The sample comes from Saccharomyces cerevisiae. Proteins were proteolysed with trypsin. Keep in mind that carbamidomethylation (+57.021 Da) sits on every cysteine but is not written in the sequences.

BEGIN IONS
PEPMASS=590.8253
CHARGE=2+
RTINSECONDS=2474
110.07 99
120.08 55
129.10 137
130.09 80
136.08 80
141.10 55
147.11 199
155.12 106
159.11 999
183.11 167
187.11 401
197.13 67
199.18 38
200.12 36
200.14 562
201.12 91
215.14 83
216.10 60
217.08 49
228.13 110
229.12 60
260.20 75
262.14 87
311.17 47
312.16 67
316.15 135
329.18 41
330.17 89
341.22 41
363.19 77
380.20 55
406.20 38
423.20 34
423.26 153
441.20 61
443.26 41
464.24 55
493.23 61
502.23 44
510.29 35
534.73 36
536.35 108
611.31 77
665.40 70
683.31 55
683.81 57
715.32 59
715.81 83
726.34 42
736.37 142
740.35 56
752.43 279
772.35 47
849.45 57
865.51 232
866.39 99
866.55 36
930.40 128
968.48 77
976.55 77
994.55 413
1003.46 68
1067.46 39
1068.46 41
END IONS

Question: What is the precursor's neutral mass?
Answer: A neutral mass of 1179.636 Da follows from (m/z − 1.00728) × 2.

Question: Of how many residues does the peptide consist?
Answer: It has 10 residues.

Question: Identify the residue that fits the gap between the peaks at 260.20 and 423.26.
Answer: For a gap of 163.06, the match is tyrosine (Y), with residue mass 163.06.

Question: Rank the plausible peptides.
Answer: SVELSELYLK (99%)

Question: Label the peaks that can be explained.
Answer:
ion	m/z
y1-H2O	129.10
y1-NH3	130.09
imm(Y)	136.08
y1	147.11
a2	159.11
internal LS-H2O	183.11
b2	187.11
internal LS	201.12
internal SE	217.08
internal VE	229.12
y2	260.20
internal ELS-H2O	312.16
b3	316.15
internal ELS	330.17
internal ELY	406.20
y3	423.26
internal LSEL	443.26
internal SELY	493.23
y4	536.35
y5	665.40
y6	752.43
y7	865.51
y8-H2O	976.55
y8	994.55

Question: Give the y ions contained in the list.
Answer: y1, y2, y3, y4, y5, y6, y7 and y8.

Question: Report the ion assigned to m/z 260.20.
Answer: Ion y2 is the peak at m/z 260.20: the last 2 residues (LK), charge 1+.